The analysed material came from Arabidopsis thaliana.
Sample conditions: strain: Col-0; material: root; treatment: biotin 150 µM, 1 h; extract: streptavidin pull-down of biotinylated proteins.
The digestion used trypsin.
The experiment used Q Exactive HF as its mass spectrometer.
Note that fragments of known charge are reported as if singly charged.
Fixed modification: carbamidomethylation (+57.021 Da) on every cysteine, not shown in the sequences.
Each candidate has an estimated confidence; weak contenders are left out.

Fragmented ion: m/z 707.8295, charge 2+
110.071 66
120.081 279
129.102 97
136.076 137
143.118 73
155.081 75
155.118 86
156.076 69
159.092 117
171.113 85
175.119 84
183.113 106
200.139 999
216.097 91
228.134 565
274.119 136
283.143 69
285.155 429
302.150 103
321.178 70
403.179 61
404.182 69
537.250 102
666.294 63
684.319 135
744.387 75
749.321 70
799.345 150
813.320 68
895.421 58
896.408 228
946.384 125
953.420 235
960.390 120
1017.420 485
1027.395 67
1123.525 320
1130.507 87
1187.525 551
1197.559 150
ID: NIGIAM(+15.99)DFSESSK (99%)
Modifications: oxidation on M6 | Molecular formula: C59H95N15O23S | Calculated monoisotopic mass: 1413.6446 Da | Bond coverage: 8 of 12 | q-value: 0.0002 | Measured neutral mass: 1413.644 Da | Order not shown by the fragments: N1-I2, S9-E10, S11-K13
Peak identities:
  321.178 y(3) +SSK
  537.250 y(5) +SE
  684.319 y(6) +F
  799.345 y(7) +D
  946.384 y(8) +M(+15.99)
  1017.420 y(9) +A
  1130.507 y(10) +I
  1187.525 y(11) +G
  228.134 b(2) +NI
  285.155 b(3) +G
  129.102 y(1)-18
  953.420 y(9)-64
  1123.525 y(11)-64
  200.139 a(2)
  143.118 internal IG-28
  171.113 internal IG
  120.081 immonium F